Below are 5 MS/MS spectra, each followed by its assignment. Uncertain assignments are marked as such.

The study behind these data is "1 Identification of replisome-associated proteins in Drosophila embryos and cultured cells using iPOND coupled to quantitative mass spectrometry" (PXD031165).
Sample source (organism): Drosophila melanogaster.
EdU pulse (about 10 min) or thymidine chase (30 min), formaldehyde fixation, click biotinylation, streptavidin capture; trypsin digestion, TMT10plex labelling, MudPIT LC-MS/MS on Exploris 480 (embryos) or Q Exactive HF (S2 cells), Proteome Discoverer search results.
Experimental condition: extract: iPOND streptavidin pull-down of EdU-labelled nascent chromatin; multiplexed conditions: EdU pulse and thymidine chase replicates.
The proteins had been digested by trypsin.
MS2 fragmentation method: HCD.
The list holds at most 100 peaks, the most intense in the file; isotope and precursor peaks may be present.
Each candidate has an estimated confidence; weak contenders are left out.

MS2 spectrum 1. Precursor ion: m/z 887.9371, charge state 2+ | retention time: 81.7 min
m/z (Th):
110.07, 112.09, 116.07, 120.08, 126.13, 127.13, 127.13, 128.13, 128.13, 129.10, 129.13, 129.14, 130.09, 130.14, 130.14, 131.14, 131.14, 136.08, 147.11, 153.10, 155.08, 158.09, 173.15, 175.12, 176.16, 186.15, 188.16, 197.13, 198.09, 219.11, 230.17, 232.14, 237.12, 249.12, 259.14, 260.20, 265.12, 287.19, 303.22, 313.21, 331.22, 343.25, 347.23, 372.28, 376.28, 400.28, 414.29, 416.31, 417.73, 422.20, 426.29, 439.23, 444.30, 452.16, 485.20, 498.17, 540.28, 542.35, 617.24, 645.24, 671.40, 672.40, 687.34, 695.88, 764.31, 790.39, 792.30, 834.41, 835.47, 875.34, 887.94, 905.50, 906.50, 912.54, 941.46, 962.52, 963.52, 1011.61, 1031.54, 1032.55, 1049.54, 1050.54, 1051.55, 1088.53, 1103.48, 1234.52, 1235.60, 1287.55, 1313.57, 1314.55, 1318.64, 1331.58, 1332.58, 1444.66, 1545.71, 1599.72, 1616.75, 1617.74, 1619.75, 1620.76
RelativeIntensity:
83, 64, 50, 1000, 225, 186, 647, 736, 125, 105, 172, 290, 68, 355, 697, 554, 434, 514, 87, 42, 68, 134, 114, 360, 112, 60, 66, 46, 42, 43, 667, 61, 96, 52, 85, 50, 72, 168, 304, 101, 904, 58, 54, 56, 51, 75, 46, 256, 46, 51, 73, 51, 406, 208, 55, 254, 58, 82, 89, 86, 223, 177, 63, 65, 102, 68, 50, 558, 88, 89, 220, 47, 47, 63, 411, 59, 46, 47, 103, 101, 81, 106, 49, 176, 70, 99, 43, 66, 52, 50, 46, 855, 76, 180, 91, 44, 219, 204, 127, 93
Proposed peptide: [TMT6plex]-TIPMD[Dehydrated]GDFFTYTR
Conf.: tentative
Competing matches: [TMT6plex]-TIPMDGD[Dehydrated]FFTYTR, tentative
Too few site-determining ions to place the modification firmly.
Ions assigned, assuming the first:
112.09: immonium R-NH3
120.08: immonium F
126.13: tag reporter
127.13: tag reporter
127.13: tag reporter
128.13: tag reporter
128.13: tag reporter
129.13: tag reporter
129.14: tag reporter
130.14: tag reporter
130.14: tag reporter
131.14: tag reporter
131.14: tag reporter
136.08: immonium Y
158.09: y1-NH3
175.12: y1
230.17: cleaved tag
237.12: internal TY-CO
249.12: internal FT
259.14: y2-NH3
265.12: internal TY
303.22: a1
331.22: b1
416.31: a2
422.20: y3-NH3
426.29: b2-H2O
439.23: y3
444.30: b2
498.17: internal PMD[Dehydrated]GD
540.28: y4
645.24: internal PMD[Dehydrated]GDF
687.34: y5
834.41: y6
887.94: precursor^2+
941.46: b7
1088.53: b8
1103.48: y9
1234.52: y10
1235.60: b9
1313.57: y11-H2O
1314.55: y11-NH3
1318.64: b10-H2O
1331.58: y11
1332.58: y11 13C
1444.66: y12

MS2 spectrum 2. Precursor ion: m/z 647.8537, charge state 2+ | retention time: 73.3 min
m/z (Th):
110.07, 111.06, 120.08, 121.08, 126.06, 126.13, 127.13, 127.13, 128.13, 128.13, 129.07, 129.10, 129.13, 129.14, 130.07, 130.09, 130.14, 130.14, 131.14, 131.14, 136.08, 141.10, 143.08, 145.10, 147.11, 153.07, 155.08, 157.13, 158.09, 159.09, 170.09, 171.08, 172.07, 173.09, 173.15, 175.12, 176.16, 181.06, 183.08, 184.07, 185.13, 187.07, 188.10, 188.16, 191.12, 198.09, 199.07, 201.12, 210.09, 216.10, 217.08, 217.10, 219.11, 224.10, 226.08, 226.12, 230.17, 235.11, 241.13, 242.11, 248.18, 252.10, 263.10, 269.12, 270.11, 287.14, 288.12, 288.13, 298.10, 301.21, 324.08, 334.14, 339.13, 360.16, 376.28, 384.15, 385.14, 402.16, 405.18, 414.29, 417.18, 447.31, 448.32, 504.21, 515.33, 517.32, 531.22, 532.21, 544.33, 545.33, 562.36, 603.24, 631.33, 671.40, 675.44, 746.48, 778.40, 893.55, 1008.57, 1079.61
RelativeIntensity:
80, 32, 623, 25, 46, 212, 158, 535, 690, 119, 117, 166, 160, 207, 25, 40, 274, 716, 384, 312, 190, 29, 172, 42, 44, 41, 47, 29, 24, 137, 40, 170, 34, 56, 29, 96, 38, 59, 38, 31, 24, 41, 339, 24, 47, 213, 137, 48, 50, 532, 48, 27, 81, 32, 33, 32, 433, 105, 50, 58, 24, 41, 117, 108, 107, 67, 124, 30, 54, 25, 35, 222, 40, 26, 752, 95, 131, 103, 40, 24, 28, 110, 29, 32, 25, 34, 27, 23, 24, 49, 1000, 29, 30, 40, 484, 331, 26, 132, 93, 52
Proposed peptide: NTADFALWK[TMT6plex]
Conf.: firm
Ions assigned:
120.08: immonium F
121.08: immonium F 13C
126.13: tag reporter
127.13: tag reporter
127.13: tag reporter
128.13: tag reporter
128.13: tag reporter
129.13: tag reporter
129.14: tag reporter
130.14: tag reporter
130.14: tag reporter
131.14: tag reporter
131.14: tag reporter
145.10: internal TA-CO
155.08: internal TA-H2O
157.13: internal AL-CO
159.09: immonium W
173.09: internal TA
185.13: internal AL
187.07: internal AD
188.10: a2
191.12: internal FA-CO
198.09: b2-H2O
199.07: b2-NH3
216.10: b2
219.11: internal FA
230.17: cleaved tag
235.11: internal DF-CO
263.10: internal DF
269.12: b3-H2O
270.11: b3-NH3
287.14: b3
288.12: internal TAD
334.14: internal ADF
376.28: y1
384.15: b4-H2O
385.14: b4-NH3
402.16: b4
405.18: internal ADFA
531.22: b5-H2O
532.21: b5-NH3
545.33: y2-NH3
562.36: y2
603.24: b6-NH3
675.44: y3
746.48: y4
893.55: y5
1008.57: y6
1079.61: y7

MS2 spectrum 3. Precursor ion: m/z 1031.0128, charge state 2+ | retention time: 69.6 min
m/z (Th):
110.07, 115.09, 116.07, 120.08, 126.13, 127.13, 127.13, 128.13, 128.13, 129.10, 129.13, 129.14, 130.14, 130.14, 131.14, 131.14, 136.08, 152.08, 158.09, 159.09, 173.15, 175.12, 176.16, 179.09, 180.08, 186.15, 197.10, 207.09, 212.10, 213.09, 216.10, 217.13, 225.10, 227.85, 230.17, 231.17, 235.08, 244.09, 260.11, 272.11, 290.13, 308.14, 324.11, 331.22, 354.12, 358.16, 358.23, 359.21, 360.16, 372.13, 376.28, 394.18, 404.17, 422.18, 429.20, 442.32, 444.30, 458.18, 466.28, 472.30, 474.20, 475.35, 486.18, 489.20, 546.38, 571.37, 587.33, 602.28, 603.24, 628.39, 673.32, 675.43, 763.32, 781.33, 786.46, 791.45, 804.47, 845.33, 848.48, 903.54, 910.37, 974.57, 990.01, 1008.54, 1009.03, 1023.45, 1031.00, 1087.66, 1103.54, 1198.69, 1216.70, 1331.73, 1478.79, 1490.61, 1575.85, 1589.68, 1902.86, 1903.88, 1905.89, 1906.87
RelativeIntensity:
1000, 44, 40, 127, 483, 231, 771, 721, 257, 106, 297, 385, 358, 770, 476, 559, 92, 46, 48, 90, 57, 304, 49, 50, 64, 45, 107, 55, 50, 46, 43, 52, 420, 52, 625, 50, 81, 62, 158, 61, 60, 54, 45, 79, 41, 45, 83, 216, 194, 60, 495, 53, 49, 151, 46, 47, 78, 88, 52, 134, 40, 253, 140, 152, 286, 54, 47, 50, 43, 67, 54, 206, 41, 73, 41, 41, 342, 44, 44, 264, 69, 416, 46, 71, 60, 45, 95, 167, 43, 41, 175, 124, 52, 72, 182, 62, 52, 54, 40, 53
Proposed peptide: HSM[Oxidation]NPFDEIAVEEAVK[TMT6plex]
Conf.: firm
Ions assigned:
110.07: immonium H
120.08: immonium F
126.13: tag reporter
127.13: tag reporter
127.13: tag reporter
128.13: tag reporter
128.13: tag reporter
129.13: tag reporter
129.14: tag reporter
130.14: tag reporter
130.14: tag reporter
131.14: tag reporter
131.14: tag reporter
197.10: a2
207.09: b2-H2O
212.10: internal NP
225.10: b2
230.17: cleaved tag
231.17: cleaved tag 13C
235.08: internal SM[Oxidation]
308.14: b3-CH4SO
354.12: b3-H2O
358.16: internal DEI
360.16: internal PFD
372.13: b3
376.28: y1
422.18: b4-CH4SO
429.20: internal DEIA
458.18: a4
474.20: internal NPFD
475.35: y2
486.18: b4
489.20: internal PFDE
546.38: y3
602.28: internal PFDEI
673.32: internal PFDEIA
675.43: y4
781.33: b7-CH4SO
786.46: y5-H2O
804.47: y5
845.33: b7
903.54: y6
910.37: b8-CH4SO
974.57: y7
1023.45: b9-CH4SO
1087.66: y8
1198.69: y9-H2O
1216.70: y9
1331.73: y10
1478.79: y11
1575.85: y12

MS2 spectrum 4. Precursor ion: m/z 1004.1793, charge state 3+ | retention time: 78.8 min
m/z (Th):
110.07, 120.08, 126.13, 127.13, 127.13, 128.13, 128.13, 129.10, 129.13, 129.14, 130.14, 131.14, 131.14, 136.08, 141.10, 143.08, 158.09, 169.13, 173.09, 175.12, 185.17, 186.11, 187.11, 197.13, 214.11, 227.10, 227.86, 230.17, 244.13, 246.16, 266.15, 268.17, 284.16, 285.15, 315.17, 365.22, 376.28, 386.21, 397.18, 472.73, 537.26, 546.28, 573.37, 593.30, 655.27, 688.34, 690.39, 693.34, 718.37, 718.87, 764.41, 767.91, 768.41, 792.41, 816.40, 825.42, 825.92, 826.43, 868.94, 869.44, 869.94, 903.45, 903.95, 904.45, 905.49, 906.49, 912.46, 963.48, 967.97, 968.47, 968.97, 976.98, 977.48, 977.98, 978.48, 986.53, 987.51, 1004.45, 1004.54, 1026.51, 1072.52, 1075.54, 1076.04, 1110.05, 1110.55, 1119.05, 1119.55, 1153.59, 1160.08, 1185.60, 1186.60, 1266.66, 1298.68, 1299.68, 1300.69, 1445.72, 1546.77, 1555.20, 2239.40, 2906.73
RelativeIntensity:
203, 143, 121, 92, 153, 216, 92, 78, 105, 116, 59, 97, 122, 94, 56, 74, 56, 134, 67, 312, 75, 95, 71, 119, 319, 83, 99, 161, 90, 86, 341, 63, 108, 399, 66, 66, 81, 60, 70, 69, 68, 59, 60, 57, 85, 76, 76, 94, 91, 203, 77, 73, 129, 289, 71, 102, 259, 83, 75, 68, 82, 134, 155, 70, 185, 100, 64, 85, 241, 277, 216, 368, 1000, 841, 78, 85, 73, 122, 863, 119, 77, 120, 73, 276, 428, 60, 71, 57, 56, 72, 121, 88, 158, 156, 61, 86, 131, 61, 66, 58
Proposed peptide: [TMT6plex]-AEEEQQQLIHVDSSEPVSVLATAAAAS as its M+1 isotope
Conf.: good
Ions assigned:
110.07: immonium H
126.13: tag reporter
127.13: tag reporter
127.13: tag reporter
128.13: tag reporter
128.13: tag reporter
129.13: tag reporter
129.14: tag reporter
130.14: tag reporter
131.14: tag reporter
131.14: tag reporter
230.17: cleaved tag
688.34: b4
718.37: b10^2+
718.87: b10^2+ 13C
767.91: b11^2+
768.41: b11^2+ 13C
816.40: b5
825.42: b12^2+
825.92: b12^2+ 13C
826.43: b12^2+ 13C2
868.94: b13^2+
869.44: b13^2+ 13C
869.94: b13^2+ 13C2
903.45: b14-H2O^2+
903.95: b14-H2O^2+ 13C
904.45: b14-H2O^2+ 13C2
912.46: b14^2+
967.97: b15-H2O^2+
968.47: b15-H2O^2+ 13C
968.97: b15-H2O^2+ 13C2
976.98: b15^2+
977.48: b15^2+ 13C
977.98: b15^2+ 13C2
978.48: b15^2+ 13C3
1072.52: b7
1110.05: b18-NH3^2+
1110.55: b18-NH3^2+ 13C
1185.60: b8
1186.60: b8 13C
1298.68: b9
1299.68: b9 13C
1300.69: b9 13C2

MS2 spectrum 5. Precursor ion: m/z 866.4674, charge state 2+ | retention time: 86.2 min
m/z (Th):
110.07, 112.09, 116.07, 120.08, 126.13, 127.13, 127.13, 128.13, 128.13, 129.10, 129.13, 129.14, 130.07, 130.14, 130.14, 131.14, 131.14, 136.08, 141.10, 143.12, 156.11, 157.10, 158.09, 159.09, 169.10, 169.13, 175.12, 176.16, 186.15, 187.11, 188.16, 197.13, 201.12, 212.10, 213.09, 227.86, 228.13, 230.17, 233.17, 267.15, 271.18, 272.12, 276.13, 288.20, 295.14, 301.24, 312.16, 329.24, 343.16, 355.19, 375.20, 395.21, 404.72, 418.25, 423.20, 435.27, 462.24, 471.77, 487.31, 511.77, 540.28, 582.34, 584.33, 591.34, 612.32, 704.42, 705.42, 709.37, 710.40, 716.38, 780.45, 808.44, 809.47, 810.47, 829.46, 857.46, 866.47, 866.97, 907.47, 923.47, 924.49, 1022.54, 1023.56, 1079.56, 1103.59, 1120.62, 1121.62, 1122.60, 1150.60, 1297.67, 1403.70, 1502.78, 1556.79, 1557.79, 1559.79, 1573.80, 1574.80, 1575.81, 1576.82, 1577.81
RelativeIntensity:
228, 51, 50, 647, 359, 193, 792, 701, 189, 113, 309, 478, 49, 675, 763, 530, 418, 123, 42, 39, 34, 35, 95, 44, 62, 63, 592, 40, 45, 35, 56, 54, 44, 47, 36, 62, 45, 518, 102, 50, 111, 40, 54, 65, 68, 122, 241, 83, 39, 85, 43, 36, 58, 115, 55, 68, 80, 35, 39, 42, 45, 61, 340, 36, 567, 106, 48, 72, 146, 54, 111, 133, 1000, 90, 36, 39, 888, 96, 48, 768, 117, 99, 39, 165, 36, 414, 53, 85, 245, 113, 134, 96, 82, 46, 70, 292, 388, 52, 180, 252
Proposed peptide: [TMT6plex]-VN[Ammonia-loss]GEPVDVGAFFIR
Conf.: fair
Ions assigned:
112.09: immonium R-NH3
120.08: immonium F
126.13: tag reporter
127.13: tag reporter
127.13: tag reporter
128.13: tag reporter
128.13: tag reporter
129.10: internal VG-CO
129.13: tag reporter
129.14: tag reporter
130.14: tag reporter
130.14: tag reporter
131.14: tag reporter
131.14: tag reporter
157.10: internal VG
158.09: y1-NH3
169.13: internal PV-CO
175.12: y1
197.13: internal PV
228.13: internal VGA
230.17: cleaved tag
267.15: internal FF-CO
271.18: y2-NH3
272.12: internal DVG
276.13: internal GAF
288.20: y2
295.14: internal FF
301.24: a1
312.16: internal PVD
329.24: b1
343.16: internal DVGA
375.20: internal VGAF
418.25: y3-NH3
423.20: internal GAFF
435.27: y3
582.34: y4
584.33: a4
612.32: b4
709.37: b5
710.40: y6
780.45: a6
808.44: b6
809.47: y7
810.47: y7 13C
857.46: precursor-H2O^2+
866.47: precursor^2+
866.97: precursor^2+ 13C
907.47: y8-NH3
923.47: b7
924.49: y8
1022.54: b8
1023.56: y9
1079.56: b9
1103.59: y10-NH3
1120.62: y10
1121.62: y10 13C
1122.60: a10
1150.60: b10
1297.67: b11
1403.70: y13